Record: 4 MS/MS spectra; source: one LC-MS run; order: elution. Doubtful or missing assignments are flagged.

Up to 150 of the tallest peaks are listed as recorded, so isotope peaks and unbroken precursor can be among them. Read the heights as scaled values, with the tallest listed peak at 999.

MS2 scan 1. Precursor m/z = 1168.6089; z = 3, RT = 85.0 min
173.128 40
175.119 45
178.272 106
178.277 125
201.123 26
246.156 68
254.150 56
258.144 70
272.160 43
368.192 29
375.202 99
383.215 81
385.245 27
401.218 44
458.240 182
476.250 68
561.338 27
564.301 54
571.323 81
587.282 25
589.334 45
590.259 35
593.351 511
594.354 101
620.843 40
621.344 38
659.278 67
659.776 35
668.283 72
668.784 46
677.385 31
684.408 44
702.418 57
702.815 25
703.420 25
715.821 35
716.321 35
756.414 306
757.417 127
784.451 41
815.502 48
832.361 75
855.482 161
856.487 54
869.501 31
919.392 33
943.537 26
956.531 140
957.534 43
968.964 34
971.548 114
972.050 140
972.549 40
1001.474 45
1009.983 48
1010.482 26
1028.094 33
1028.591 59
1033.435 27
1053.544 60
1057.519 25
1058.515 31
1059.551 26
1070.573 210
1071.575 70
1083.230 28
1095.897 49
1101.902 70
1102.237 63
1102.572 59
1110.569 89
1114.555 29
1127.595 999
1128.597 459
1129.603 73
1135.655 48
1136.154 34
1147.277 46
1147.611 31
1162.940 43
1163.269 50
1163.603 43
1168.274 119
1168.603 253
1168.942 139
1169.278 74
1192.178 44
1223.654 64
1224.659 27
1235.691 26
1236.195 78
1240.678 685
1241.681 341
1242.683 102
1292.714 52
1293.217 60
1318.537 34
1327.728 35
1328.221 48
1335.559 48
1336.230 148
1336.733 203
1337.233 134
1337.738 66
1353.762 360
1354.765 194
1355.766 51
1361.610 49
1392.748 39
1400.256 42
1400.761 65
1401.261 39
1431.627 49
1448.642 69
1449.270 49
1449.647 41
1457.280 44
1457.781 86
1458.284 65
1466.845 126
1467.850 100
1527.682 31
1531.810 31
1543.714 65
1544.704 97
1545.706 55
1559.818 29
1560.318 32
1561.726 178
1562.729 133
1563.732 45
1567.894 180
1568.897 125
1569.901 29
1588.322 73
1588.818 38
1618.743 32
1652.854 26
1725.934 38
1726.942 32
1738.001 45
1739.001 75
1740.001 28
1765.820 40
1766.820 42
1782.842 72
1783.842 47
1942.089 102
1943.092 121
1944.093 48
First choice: SLGAGGM[Oxidation]NQSNSNTLIGFK[Acetyl]TLILGNTVYPLHAR with an M+1 precursor, probability 0.99
Share of listed intensity explained: 81%
Observed mass: 3502.805 Da (M+1 peak)
Residues whose order the peaks leave open: S1-L2, A4-M7, N13-T14, P29-L30
Labelled peaks: a2 173.13, y1 175.12, b2 201.12, y2 246.16, internal-K[Acetyl]T-H2O 254.15, b3 258.14, internal-K[Acetyl]T 272.16, b5-H2O 368.19, internal-GFK[Acetyl] 375.20, y3 383.22, internal-K[Acetyl]TL 385.25, internal-GFK[Acetyl]T 476.25, y10^2+ 564.30, b7 590.26, y5 593.35, y5 isotope 594.35, y11^2+ 620.84, y11^2+ isotope 621.34, y12^2+ 677.39, y6 756.41, y6 isotope 757.42, y14^2+ 784.45, b9 832.36, y7 855.48, y7 isotope 856.49, y15^2+ 869.50, b10 919.39, y8 956.53, y8 isotope 957.53, y17^2+ 971.55, y17^2+ isotope 972.05, y17^2+ 2nd isotope 972.55, b20-H2O^2+ 1009.98, b20-H2O^2+ isotope 1010.48, y18^2+ 1028.09, y18^2+ isotope 1028.59, b11 1033.44, y9-NH3 1053.54, y9 1070.57, y9 isotope 1071.58, y10-NH3 1110.57, y10 1127.60, y10 isotope 1128.60, y10 2nd isotope 1129.60, prec^3+ 1168.27, prec^3+ isotope 1168.60, prec^3+ 2nd isotope 1168.94, prec^3+ 3rd isotope 1169.28, y21^2+ 1192.18, y11-NH3 1223.65, y11-NH3 isotope 1224.66, y22^2+ 1235.69, y22^2+ isotope 1236.20, y11 1240.68, y11 isotope 1241.68, y11 2nd isotope 1242.68, y23^2+ 1292.71, y23^2+ isotope 1293.22, b14-NH3 1318.54, y24-NH3^2+ 1327.73, y24-NH3^2+ isotope 1328.22, b14 1335.56, y24^2+ 1336.23, y24^2+ isotope 1336.73, y24^2+ 2nd isotope 1337.23, y24^2+ 3rd isotope 1337.74, y12 1353.76, y12 isotope 1354.77, y12 2nd isotope 1355.77, y25^2+ 1400.26, y25^2+ isotope 1400.76, y25^2+ 2nd isotope 1401.26, b15-NH3 1431.63, b15 1448.64, b15 isotope 1449.65, y26^2+ 1457.28, y26^2+ isotope 1457.78, y26^2+ 2nd isotope 1458.28, y13 1466.85, y13 isotope 1467.85, b16-H2O 1543.71, b16-NH3 1544.70, b16-NH3 isotope 1545.71, b16 1561.73, b16 isotope 1562.73, b16 2nd isotope 1563.73, y14 1567.89, y14 isotope 1568.90, y14 2nd isotope 1569.90, b17 1618.74, y15 1738.00, y15 isotope 1739.00, y15 2nd isotope 1740.00, b18 1765.82, b18 isotope 1766.82, y17 1942.09, y17 isotope 1943.09, y17 2nd isotope 1944.09

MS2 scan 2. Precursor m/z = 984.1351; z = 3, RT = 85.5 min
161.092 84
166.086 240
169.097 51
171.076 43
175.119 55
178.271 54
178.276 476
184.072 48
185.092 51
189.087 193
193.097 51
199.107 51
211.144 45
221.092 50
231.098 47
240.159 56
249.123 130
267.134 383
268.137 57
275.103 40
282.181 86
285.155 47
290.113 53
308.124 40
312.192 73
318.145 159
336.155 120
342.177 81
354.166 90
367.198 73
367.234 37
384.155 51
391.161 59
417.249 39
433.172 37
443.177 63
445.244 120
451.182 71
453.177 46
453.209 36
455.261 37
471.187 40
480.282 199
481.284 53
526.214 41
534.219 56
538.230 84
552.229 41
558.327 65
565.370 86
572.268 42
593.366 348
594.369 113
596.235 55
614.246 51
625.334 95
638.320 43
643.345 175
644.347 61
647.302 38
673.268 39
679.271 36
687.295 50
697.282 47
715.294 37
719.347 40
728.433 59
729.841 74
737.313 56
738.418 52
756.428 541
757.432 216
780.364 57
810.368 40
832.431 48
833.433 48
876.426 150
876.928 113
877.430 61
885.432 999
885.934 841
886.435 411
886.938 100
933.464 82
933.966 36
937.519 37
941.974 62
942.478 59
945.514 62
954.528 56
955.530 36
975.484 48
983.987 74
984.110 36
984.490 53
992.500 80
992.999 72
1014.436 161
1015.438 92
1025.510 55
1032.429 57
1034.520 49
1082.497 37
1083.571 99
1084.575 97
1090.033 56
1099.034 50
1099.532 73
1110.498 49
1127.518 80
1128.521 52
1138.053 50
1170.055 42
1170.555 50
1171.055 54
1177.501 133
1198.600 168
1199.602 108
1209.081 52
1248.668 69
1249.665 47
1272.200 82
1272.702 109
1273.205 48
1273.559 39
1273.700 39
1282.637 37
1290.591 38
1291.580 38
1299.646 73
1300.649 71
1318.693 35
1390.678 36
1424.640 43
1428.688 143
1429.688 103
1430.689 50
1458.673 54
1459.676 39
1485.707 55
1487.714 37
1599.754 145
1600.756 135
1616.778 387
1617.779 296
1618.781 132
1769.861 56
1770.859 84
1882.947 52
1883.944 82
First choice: IPTPAIYPTEDTEGNK[Acetyl]LTTEYGYSTF, probability 0.99
Share of listed intensity explained: 64%
Observed mass: 2949.383 Da
Peptide ends: one end was not made by the enzyme
Residues whose order the peaks leave open: I1-P2, P4-A5, P8-T9, T19-E20, Y21-Y23
Labelled peaks: internal-ST-CO 161.09, y1 166.09, internal-PA 169.10, internal-ST-H2O 171.08, internal-ST 189.09, internal-YG-CO 193.10, internal-PT 199.11, b2 211.14, internal-YG 221.09, internal-TE 231.10, y2-H2O 249.12, y2 267.13, y2 isotope 268.14, internal-PAI 282.18, internal-NK[Acetyl] 285.16, internal-GYS-H2O 290.11, internal-GYS 308.12, b3 312.19, y3-H2O 336.16, internal-GNK[Acetyl] 342.18, y3 354.17, internal-PTPA 367.20, internal-YGY 384.16, internal-PTED 443.18, internal-PAIY 445.24, internal-TEYG 451.18, internal-GNK[Acetyl]L 455.26, internal-YGYS 471.19, b5 480.28, b5 isotope 481.28, a6 565.37, b6 593.37, b6 isotope 594.37, internal-PTPAIY 643.35, internal-PTPAIY isotope 644.35, internal-PTEDTE 673.27, a7 728.43, y6 737.31, b7-H2O 738.42, b7 756.43, b7 isotope 757.43, b16-H2O^2+ 876.43, b16-H2O^2+ isotope 876.93, b16-H2O^2+ 2nd isotope 877.43, b16^2+ 885.43, b16^2+ isotope 885.93, b16^2+ 2nd isotope 886.44, b16^2+ 3rd isotope 886.94, b17-NH3^2+ 933.46, b17-NH3^2+ isotope 933.97, b17^2+ 941.97, b17^2+ isotope 942.48, b9 954.53, b9 isotope 955.53, b18^2+ 992.50, b18^2+ isotope 993.00, b10 1083.57, b10 isotope 1084.58, b20-NH3^2+ 1099.03, b20-NH3^2+ isotope 1099.53, b11 1198.60, b11 isotope 1199.60, b22-NH3^2+ 1209.08, b12 1299.65, b12 isotope 1300.65, b13 1428.69, b13 isotope 1429.69, b13 2nd isotope 1430.69, b14 1485.71, b15 1599.75, b15 isotope 1600.76, b16 1769.86, b16 isotope 1770.86, b17 1882.95, b17 isotope 1883.94

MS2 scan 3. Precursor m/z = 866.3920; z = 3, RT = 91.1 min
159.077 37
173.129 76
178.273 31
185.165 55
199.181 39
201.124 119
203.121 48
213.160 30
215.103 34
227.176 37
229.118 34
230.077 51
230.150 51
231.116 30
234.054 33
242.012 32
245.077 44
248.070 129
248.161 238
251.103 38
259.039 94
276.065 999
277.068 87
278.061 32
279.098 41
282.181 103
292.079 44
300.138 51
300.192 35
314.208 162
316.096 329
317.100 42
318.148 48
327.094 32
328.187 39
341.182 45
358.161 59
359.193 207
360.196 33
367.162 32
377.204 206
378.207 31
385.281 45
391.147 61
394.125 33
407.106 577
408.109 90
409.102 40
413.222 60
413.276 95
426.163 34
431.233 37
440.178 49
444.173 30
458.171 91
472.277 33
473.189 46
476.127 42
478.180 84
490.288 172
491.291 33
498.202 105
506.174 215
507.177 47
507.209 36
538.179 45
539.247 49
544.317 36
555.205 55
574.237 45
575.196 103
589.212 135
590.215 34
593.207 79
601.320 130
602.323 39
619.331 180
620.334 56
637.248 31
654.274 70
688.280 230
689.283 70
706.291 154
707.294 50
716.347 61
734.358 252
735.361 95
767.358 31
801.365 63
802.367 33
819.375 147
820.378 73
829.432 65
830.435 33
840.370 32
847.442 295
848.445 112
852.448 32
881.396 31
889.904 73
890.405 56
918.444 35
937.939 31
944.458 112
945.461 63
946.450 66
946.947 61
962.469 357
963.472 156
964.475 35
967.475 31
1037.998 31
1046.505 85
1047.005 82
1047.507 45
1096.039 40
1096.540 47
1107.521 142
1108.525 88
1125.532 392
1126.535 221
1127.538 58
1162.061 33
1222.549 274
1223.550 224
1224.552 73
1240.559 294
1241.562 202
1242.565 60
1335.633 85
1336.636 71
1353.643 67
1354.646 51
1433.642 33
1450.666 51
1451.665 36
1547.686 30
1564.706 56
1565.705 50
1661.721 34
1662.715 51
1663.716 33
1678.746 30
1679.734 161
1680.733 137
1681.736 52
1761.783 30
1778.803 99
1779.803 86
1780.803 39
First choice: DC[Carbamidomethyl]MVSLIVDNN[Ammonia-loss]LDYDLDEIETK, probability 0.60; else DC[Carbamidomethyl]MVSLIVDN[Ammonia-loss]NLDYDLDEIETK, probability 0.15; else other, probability 0.25
Observed mass: 2596.154 Da
Labelled peaks for the first candidate: internal-SL-CO 173.13, internal-IV-CO 185.17, internal-LI-CO 199.18, internal-SL 201.12, internal-MV-CO 203.12, internal-IV 213.16, internal-VD 215.10, internal-LI 227.18, internal-LD 229.12, internal-DN 230.08, y2-H2O 230.15, internal-MV 231.12, internal-DE 245.08, a2 248.07, y2 248.16, internal-DY-CO 251.10, b2 276.07, b2 isotope 277.07, internal-DY 279.10, internal-VSL-H2O 282.18, internal-C[Carbamidomethyl]M 292.08, internal-MVS-H2O 300.14, internal-VSL 300.19, internal-SLI 314.21, internal-MVS 318.15, internal-DNN[Ammonia-loss] 327.09, internal-IVD 328.19, internal-LDE 358.16, y3-H2O 359.19, y3-H2O isotope 360.20, y3 377.20, y3 isotope 378.21, internal-C[Carbamidomethyl]MV 391.15, internal-DYD 394.13, b3 407.11, b3 isotope 408.11, internal-VSLI 413.28, internal-VDNN[Ammonia-loss] 426.16, internal-MVSL 431.23, internal-DNN[Ammonia-loss]L 440.18, y4-H2O 472.28, internal-DLDE 473.19, a4 478.18, y4 490.29, y4 isotope 491.29, b4 506.17, b4 isotope 507.18, internal-LDYD 507.21, b5-H2O 575.20, b5 593.21, y5-H2O 601.32, y5-H2O isotope 602.32, y5 619.33, y5 isotope 620.33, b6-H2O 688.28, b6-H2O isotope 689.28, b6 706.29, b6 isotope 707.29, y6-H2O 716.35, y6 734.36, y6 isotope 735.36, b7-H2O 801.37, b7-H2O isotope 802.37, b7 819.38, b7 isotope 820.38, y7-H2O 829.43, y7-H2O isotope 830.44, y14^2+ 840.37, y7 847.44, y7 isotope 848.45, y15-NH3^2+ 881.40, y15^2+ 889.90, y15^2+ isotope 890.41, b8 918.44, y16-NH3^2+ 937.94, y8-H2O 944.46, y8-H2O isotope 945.46, y16^2+ 946.45, y16^2+ isotope 946.95, y8 962.47, y8 isotope 963.47, y8 2nd isotope 964.48, y18-NH3^2+ 1038.00, y18^2+ 1046.51, y18^2+ isotope 1047.01, y18^2+ 2nd isotope 1047.51, y19^2+ 1096.04, y19^2+ isotope 1096.54, y9-H2O 1107.52, y9-H2O isotope 1108.53, y9 1125.53, y9 isotope 1126.54, y9 2nd isotope 1127.54, y10-H2O 1222.55, y10-H2O isotope 1223.55, y10-H2O 2nd isotope 1224.55, y10 1240.56, y10 isotope 1241.56, y10 2nd isotope 1242.57, y11-H2O 1335.63, y11-H2O isotope 1336.64, y11 1353.64, y11 isotope 1354.65, y12-NH3 1433.64, y12 1450.67, y12 isotope 1451.67, y13-NH3 1547.69, y13 1564.71, y13 isotope 1565.71, y14-H2O 1661.72, y14-NH3 1662.72, y14-NH3 isotope 1663.72, y14 1679.73, y14 isotope 1680.73, y14 2nd isotope 1681.74, y15 1778.80, y15 isotope 1779.80, y15 2nd isotope 1780.80

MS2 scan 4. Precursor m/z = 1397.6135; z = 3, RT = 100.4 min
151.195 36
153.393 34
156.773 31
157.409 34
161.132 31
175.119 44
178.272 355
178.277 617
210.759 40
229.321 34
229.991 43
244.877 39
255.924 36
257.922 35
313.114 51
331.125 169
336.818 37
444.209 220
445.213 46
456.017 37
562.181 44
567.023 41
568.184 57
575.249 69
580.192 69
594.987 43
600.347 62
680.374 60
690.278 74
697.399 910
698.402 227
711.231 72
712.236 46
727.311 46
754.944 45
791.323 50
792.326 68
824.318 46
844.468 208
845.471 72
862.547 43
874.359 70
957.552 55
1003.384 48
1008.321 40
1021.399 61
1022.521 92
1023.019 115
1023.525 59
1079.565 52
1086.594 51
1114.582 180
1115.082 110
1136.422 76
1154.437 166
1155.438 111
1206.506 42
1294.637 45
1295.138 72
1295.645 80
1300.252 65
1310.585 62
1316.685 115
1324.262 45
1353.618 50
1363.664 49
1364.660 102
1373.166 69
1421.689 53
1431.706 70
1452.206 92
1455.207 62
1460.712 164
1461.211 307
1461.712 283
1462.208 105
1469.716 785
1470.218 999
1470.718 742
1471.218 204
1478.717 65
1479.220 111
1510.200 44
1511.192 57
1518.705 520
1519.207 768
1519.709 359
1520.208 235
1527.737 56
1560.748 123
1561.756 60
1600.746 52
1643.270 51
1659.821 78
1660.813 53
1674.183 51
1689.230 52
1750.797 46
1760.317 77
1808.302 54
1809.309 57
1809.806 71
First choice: SENLMDTTM[Oxidation]DPPSS[Phospho]MNDALREVVEDETELFPPNLTR with an M+1 precursor, probability 0.50; else SENLMDTTM[Oxidation]DPPS[Phospho]SMNDALREVVEDETELFPPNLTR with an M+1 precursor, probability 0.45
Observed mass: 4189.819 Da (M+1 peak)
Labelled peaks for the first candidate: y1 175.12, b3-H2O 313.11, b3 331.13, b4 444.21, b4 isotope 445.21, b5 575.25, y5 600.35, y6-NH3 680.37, b6 690.28, y6 697.40, y6 isotope 698.40, b7 791.32, b7 isotope 792.33, y7 844.47, y7 isotope 845.47, b8-H2O 874.36, y8 957.55, b9-H2O 1021.40, y17^2+ 1022.52, y17^2+ isotope 1023.02, y17^2+ 2nd isotope 1023.53, y9 1086.59, y19^2+ 1114.58, y19^2+ isotope 1115.08, b10-H2O 1136.42, b10 1154.44, b10 isotope 1155.44, y22^2+ 1294.64, y22^2+ isotope 1295.14, y22^2+ 2nd isotope 1295.65, y11 1316.69, y12 1431.71, y26-H3PO4^2+ 1469.72, y26-H3PO4^2+ isotope 1470.22, y26-H3PO4^2+ 2nd isotope 1470.72, y26-H3PO4^2+ 3rd isotope 1471.22, y26-NH3^2+ 1510.20, y26^2+ 1518.71, y26^2+ isotope 1519.21, y26^2+ 2nd isotope 1519.71, y26^2+ 3rd isotope 1520.21, y13 1560.75, y13 isotope 1561.76, y28-H3PO4^2+ 1600.75, y14 1659.82, y14 isotope 1660.81, y30^2+ 1750.80, y31^2+ 1808.30

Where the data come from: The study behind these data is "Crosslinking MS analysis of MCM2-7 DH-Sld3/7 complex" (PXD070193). Source organism: Saccharomyces cerevisiae. Sample details: run type: fraction series; material: purified MCM2-7 double hexamer-Sld3/Sld7 protein complex; treatment: BS3 crosslinking; dose: 5 mM BS3; extract: tryptic peptides, size exclusion enriched crosslinked peptides; fraction: SEC fraction 7. The proteins underwent trypsin digestion. Instrument of acquisition: Orbitrap Fusion Lumos.